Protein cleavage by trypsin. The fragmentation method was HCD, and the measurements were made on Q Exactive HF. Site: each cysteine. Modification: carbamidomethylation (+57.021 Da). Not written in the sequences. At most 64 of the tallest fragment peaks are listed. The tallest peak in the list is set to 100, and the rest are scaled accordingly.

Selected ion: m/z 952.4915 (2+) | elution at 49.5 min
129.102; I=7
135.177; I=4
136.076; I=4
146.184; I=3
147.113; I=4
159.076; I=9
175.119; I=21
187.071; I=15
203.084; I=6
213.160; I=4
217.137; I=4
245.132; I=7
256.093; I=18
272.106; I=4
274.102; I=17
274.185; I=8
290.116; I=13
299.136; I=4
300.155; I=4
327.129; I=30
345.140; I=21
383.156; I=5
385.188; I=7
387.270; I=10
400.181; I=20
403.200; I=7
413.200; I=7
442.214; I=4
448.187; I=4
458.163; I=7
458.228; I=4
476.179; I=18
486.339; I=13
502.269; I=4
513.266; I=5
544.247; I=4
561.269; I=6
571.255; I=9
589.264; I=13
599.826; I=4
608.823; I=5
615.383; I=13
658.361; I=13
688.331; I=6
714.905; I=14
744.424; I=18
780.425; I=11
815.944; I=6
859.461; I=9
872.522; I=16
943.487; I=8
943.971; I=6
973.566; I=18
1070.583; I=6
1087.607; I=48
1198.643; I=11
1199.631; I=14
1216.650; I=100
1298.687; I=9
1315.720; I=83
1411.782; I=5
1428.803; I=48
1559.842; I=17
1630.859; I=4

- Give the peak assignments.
  175.119 [y1 +R], 274.185 [y2 +V], 387.270 [y3 +I], 486.339 [y4 +V], 615.383 [y5 +E], 744.424 [y6 +E], 872.522 [y7 +K], 973.566 [y8 +T], 1087.607 [y9 +N], 1216.650 [y10 +E], 608.823 [y10++], 1315.720 [y11 +V], 658.361 [y11++], 1428.803 [y12 +L], 714.905 [y12++], 1559.842 [y13 +M], 780.425 [y13++], 815.944 [y14++ +A], 859.461 [y15++ +S], 187.071 [b2 +GE], 274.102 [b3 +S], 345.140 [b4 +A], 476.179 [b5 +M], 589.264 [b6 +L], 688.331 [b7 +V], 1070.583 [y9-NH3], 1198.643 [y10-H2O], 1199.631 [y10-NH3], 599.826 [y10-H2O++], 1298.687 [y11-NH3], 1411.782 [y12-NH3], 256.093 [b3-H2O], 327.129 [b4-H2O], 571.255 [b6-H2O], 159.076 [a2], 448.187 [a5], 561.269 [a6], 943.487 [parent-H2O++], 943.971 [parent-NH3++], 203.084 [int(AM)], 213.160 [int(LV)], 217.137 [int(ML-CO)], 245.132 [int(ML)], 272.106 [int(SAM-H2O)], 290.116 [int(SAM)], 403.200 [int(SAML)]

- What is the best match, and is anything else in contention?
  - GESAMLVENTKEEVIVR [99%]

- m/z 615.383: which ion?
  The signal at m/z 615.383 is annotated y5: the last 5 residues (EVIVR), charge 1+.

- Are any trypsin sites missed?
  Missed cleavage count: 1; located after K11.

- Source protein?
  Reticulon-4 (Rtn4, Q99P72), residues 294 to 310.

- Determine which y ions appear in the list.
  y1, y2, y3, y4, y5, y6, y7, y8, y9, y10, y11, y12, y13, y14 and y15.